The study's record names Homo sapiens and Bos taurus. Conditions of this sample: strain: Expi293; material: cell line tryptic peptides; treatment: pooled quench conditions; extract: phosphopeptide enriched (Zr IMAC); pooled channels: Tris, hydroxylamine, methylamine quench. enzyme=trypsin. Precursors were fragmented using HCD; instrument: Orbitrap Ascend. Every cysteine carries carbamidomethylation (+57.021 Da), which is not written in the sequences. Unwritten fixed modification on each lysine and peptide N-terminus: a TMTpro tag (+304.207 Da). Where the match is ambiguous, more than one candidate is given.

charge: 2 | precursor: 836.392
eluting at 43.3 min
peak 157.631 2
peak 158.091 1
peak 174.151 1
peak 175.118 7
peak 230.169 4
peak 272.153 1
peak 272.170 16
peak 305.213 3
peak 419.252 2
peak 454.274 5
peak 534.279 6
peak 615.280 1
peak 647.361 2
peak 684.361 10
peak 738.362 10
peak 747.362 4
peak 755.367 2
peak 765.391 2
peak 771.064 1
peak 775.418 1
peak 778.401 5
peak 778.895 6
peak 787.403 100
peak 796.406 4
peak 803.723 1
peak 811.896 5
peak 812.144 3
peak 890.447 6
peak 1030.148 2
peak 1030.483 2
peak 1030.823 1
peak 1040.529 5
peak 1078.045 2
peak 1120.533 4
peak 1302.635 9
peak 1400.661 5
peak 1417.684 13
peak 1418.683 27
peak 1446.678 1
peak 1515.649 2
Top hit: NDLQDTEIS(+79.97)PR, 99%
Mods: phosphorylation on S9; Chemical formula: C60[13C]7H112N17[15N]2O28P; Explained intensity: 63%; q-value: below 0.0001; Precursor neutral mass: 1670.769 Da; Residues whose order the peaks leave open: T6-E7, I8-S9
Peaks accounted for:
- y(1)-NH3, 158.091
- y(1), 175.118
- y(2), 272.170
- intact tag, 305.213
- b(1), 419.252
- y(4)-H3PO4, 454.274
- b(2), 534.279
- b(3), 647.361
- y(6)-H3PO4, 684.361
- b(4), 775.418
- p-H3PO4^2, 787.403
- b(5), 890.447
- y(9)-H3PO4, 1040.529
- b(7), 1120.533
- b(9)-H3PO4, 1302.635